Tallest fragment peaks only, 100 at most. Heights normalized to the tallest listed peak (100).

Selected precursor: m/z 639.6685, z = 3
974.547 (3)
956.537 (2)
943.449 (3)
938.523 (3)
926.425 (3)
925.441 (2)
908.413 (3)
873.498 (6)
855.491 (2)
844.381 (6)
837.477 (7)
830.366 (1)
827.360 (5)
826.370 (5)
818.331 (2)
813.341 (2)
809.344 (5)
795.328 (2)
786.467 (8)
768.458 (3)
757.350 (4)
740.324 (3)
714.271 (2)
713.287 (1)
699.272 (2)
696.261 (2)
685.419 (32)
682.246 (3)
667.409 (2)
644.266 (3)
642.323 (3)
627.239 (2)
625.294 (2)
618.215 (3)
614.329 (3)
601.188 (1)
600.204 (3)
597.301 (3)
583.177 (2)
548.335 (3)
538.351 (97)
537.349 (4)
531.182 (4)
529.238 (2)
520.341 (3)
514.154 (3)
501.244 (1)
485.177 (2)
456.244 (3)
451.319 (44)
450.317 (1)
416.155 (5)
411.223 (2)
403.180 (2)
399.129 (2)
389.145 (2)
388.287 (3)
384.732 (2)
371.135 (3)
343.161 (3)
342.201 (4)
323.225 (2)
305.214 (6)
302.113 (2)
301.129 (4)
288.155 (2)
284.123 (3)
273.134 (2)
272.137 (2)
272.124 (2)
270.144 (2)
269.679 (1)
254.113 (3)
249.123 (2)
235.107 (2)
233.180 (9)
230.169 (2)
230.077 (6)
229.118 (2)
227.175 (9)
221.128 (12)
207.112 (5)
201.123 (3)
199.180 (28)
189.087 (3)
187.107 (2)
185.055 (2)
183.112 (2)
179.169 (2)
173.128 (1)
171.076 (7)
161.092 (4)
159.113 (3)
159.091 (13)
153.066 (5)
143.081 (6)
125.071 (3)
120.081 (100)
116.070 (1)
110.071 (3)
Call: LLDNWDSVTSTFSK(tmtpro), 99%
Elemental formula: C80[13C]7H134N18[15N]2O28
Monoisotopic mass: 1915.9852 Da
Explained intensity: 81%
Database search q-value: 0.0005
Neutral mass: 1915.984 Da
Assignments:
ion	m/z
immonium F	120.08
immonium W	159.09
SV-CO internal	159.11
TS-CO internal	161.09
TS-H2O internal	171.08
VT-CO internal	173.13
VT-H2O internal	183.11
SV internal	187.11
TS internal	189.09
a2	199.18
VT internal	201.12
FS-CO internal	207.11
TF-CO internal	221.13
b2	227.18
LD internal	229.12
DN internal	230.08
FS internal	235.11
TF internal	249.12
y2(2+)	269.68
SVT-H2O internal	270.14
NW-CO internal	273.13
SVT internal	288.16
NW internal	301.13
WD internal	302.11
intact tag	305.21
b3	342.20
LDN internal	343.16
WDS-H2O internal	371.14
y4-H2O(2+)	384.73
WDS internal	389.15
DSVT internal	403.18
DNW internal	416.16
y1	451.32
b4	456.24
y2-H2O	520.34
LDNW internal	529.24
DNWD internal	531.18
y2	538.35
a5	614.33
b5-NH3	625.29
b5	642.32
y3-H2O	667.41
y3	685.42
b6-NH3	740.32
b6	757.35
y4-H2O	768.46
y4	786.47
b7-H2O	826.37
b7-NH3	827.36
b7	844.38
y5-H2O	855.49
y5	873.50
b8-H2O	925.44
b8-NH3	926.43
b8	943.45
y6-H2O	956.54
y6	974.55

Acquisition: The sample was prepared from Homo sapiens. The protease used was trypsin. The instrument in this experiment was Orbitrap Exploris 480; ions were fragmented by HCD.